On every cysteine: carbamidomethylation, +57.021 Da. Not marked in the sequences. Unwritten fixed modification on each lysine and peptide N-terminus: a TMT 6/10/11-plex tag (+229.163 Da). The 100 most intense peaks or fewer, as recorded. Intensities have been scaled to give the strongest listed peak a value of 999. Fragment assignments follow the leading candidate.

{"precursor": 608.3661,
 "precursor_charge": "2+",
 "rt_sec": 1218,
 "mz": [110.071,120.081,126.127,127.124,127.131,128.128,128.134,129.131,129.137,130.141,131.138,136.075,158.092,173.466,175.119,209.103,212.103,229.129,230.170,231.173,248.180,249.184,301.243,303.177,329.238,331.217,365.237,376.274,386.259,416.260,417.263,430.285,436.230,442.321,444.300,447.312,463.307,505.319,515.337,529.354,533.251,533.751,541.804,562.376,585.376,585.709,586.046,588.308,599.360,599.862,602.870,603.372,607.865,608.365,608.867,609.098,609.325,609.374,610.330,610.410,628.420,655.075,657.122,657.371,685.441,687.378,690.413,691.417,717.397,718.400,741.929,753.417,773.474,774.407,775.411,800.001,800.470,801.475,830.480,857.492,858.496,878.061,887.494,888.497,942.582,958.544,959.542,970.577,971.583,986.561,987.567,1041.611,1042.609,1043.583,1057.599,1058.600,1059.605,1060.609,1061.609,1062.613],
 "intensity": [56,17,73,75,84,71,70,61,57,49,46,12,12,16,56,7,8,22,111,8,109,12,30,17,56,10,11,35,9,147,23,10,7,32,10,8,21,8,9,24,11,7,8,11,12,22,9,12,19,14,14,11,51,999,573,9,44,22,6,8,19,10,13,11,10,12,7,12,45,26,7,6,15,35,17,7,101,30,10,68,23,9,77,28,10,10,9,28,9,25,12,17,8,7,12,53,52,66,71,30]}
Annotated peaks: 175.12 y(1), 416.26 y(4), 588.31 y(6), 687.38 y(7), 774.41 y(8), 887.49 y(9), 329.24 b(1), 442.32 b(2), 529.35 b(3), 628.42 b(4), 685.44 b(5), 800.47 b(6), 857.49 b(7), 970.58 b(8), 1041.61 b(9), 158.09 y(1)-NH3, 229.13 y(2)-NH3, 610.41 b(4)-H2O, 301.24 a(1), 942.58 a(8), 599.36 p-H2O++, 608.37 p++, 230.17 cleaved tag, 126.13 tag reporter, 127.12 tag reporter, 127.13 tag reporter, 128.13 tag reporter, 128.13 tag reporter, 129.13 tag reporter, 129.14 tag reporter, 130.14 tag reporter, 131.14 tag reporter, 231.17 cleaved tag isotope, 417.26 y(4) isotope, 599.86 p-H2O++ isotope, 608.87 p++ isotope, 609.37 p++ 2nd isotope, 775.41 y(8) isotope, 801.48 b(6) isotope, 858.50 b(7) isotope, 888.50 y(9) isotope, 971.58 b(8) isotope, 1042.61 b(9) isotope
Candidate peptides: {"VLSVGDGIAR": "99%"}
Modified residues: only the fixed ones
Precursor mass error: -0.8 ppm
Matched intensity: 74%
Bond coverage: 9 of 9
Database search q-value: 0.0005
Order taken from the database: none

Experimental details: The origin of the sample is Thermochaetoides thermophila. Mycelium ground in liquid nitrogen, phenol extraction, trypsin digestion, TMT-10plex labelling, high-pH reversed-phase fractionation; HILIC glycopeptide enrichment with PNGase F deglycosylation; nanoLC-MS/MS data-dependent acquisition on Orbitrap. Recorded for this sample: strain: CGMCC 3.17990; material: mycelium; medium: CCM medium; time: 3 days growth; temperature: 30, 50 and 55 °C mixed in one TMT set; fraction: 12. The protease used was trypsin. The spectra come from Q Exactive Plus, and fragmentation was by HCD.